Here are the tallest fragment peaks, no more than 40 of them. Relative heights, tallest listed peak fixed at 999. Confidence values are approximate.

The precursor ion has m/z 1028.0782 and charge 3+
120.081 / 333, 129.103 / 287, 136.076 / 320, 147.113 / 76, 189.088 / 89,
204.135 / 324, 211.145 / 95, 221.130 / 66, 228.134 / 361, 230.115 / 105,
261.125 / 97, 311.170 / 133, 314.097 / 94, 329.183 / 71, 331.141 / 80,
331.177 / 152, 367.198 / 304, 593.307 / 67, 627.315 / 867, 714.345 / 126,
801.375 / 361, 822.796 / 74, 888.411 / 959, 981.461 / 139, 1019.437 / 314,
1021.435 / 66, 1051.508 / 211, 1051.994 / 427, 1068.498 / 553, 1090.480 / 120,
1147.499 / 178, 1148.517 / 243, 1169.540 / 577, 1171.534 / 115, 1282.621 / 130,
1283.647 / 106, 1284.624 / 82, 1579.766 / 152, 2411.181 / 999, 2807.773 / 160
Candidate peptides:
1) DTDDNC[Carbamidomethyl]SESGLYTFNSEGAMSSSPYYGK [probable]
Modified residues: carbamidomethylation on C6
Chemical formula: C128H184N32O53S2
Monoisotopic mass: 3081.2128 Da
Matched intensity: 49%
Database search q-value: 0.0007
Measured neutral mass: 3081.213 Da
Peak assignments: 120.081 = immonium F; 129.103 = y1-18; 136.076 = immonium Y; 147.113 = y1; 189.088 = a2; 204.135 = y2; 261.125 = int PY; 314.097 = b3-18; 367.198 = y3; 627.315 = y5; 714.345 = y6; 801.375 = y7; 888.411 = y8; 1019.437 = y9; 1021.435 = y19-17(2+); 1090.480 = y10; 1147.499 = y11

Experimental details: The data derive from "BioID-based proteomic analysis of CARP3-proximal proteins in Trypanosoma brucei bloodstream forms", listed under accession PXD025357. Organism(s): Trypanosoma brucei. Digestion protease: trypsin. The instrument used was Q Exactive. Multiply charged fragments may be listed at their singly charged m/z, since the data were charge-deconvoluted.